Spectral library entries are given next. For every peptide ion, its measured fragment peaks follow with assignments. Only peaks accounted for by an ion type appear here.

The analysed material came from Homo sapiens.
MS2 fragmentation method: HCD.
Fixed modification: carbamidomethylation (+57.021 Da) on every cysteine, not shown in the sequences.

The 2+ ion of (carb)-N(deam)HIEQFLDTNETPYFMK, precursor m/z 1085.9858
129.102 14 y1-H2O
130.086 7 y1-NH3
147.113 17 y1
244.093 6 internal NE
251.150 8 internal HI
261.123 25 y2-NH3
268.104 17 a2
278.089 19 b2-H2O
278.153 17 y2
279.073 24 b2-NH3
296.099 100 b2
345.141 7 internal TNE
381.188 9 a3
391.173 9 b3-H2O
392.156 7 b3-NH3
408.192 30 y3-NH3
409.182 22 b3
425.222 28 y3
520.214 7 b4-H2O
521.199 7 b4-NH3
538.225 14 b4
588.288 9 y4
623.279 16 y10²⁺
649.258 6 b5-NH3
666.285 14 b5
685.338 86 y5
786.388 16 y6
813.353 8 b6
926.435 6 b7
998.459 6 y16-NH3²⁺
1130.521 13 y9
1245.543 10 y10
1358.632 11 y11
1505.702 11 y12
1616.729 6 y13-NH3
1762.798 8 y14
Chance of being right: 0.90

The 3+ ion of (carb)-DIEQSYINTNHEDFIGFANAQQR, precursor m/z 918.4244
120.080 15 immonium F
136.075 10 immonium Y
175.119 21 y1
216.097 10 internal QS
240.098 17 internal EQ-H2O
243.134 22 internal IE
244.129 9 a2
258.108 10 internal EQ
272.124 50 b2
303.177 10 y2
401.165 38 b3
431.236 8 y3
502.271 17 y4
598.248 18 b5-H2O
616.260 11 b5
616.318 26 y5
687.350 52 y6
834.422 18 y7
874.407 16 y15²⁺
891.443 100 y8
931.430 18 y16²⁺
979.472 9 y17-NH3²⁺
987.978 15 y17²⁺
1004.527 29 y9
1069.514 9 y18²⁺
1104.521 10 y19-NH3²⁺
1113.022 17 y19²⁺
1151.599 23 y10
1233.072 9 y21-NH3²⁺
1266.620 20 y11
1395.665 27 y12
1532.717 19 y13
Chance of being right: 0.99

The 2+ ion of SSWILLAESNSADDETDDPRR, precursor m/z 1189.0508
159.092 14 immonium W
175.119 23 y1
254.161 6 internal PR
274.119 3 internal SW
343.140 17 b3-H2O
361.151 19 b3
387.203 2 internal SWI
410.262 6 y3-H2O
411.246 14 y3-NH3
428.273 100 y3
446.240 4 a4
456.225 4 b4-H2O
474.235 25 b4
526.276 3 y4-NH3
543.301 12 y4
559.321 5 a5
569.308 7 b5-H2O
587.319 13 b5
682.394 3 b6-H2O
700.403 6 b6
739.316 3 y13²⁺
753.435 2 b7-H2O
771.444 3 b7
888.417 9 y7
895.899 3 y16²⁺
986.425 3 y8-NH3
1003.445 11 y8
1180.044 5 prec-H2O²⁺
1677.709 4 y15
Chance of being right: 0.99

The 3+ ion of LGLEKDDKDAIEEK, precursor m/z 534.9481
129.103 100 y1-H2O
130.087 26 y1-NH3
143.119 32 a2
147.114 33 y1
171.113 30 b2
215.140 14 internal LE-CO
243.136 15 internal LE
244.131 6 internal KD
258.146 59 y2-H2O
276.157 42 y2
300.156 6 internal GLE
359.159 13 internal KDD
387.191 37 y3-H2O
405.200 6 y3
416.727 6 y7²⁺
474.240 15 y8²⁺
487.252 12 internal KDDK
497.256 5 y13³⁺
518.289 10 y4
543.280 20 b10²⁺
589.322 45 y5
595.803 17 y10²⁺
638.353 18 b6-H2O
651.315 15 y11-H2O²⁺
656.367 16 b6
660.316 4 y11²⁺
704.348 51 y6
716.863 6 y12²⁺
745.377 51 y13²⁺
753.375 5 b7-H2O
771.390 6 b7
832.442 6 y7
1044.481 12 y9-H2O
1062.500 19 y9
1085.547 7 b10
Chance of being right: 0.99

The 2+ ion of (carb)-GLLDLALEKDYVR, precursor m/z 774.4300
136.075 12 immonium Y
175.118 26 y1
186.123 13 a2
201.123 12 internal LD-CO
214.118 100 b2
229.118 12 internal LD
240.133 4 internal EK-H2O
258.144 3 internal EK
299.207 13 a3
327.201 37 b3
342.201 20 internal LLD
437.248 28 y3
442.228 60 b4
461.751 9 y7²⁺
497.270 10 y8²⁺
552.277 13 y4
553.813 30 y9²⁺
555.312 20 b5
611.325 15 y10²⁺
626.348 13 b6
667.865 17 y11²⁺
680.372 29 y5
765.911 30 prec-NH3²⁺
809.413 40 y6
922.497 60 y7
993.534 77 y8
1106.622 24 y9
1221.646 53 y10
1334.717 6 y11
Chance of being right: 0.90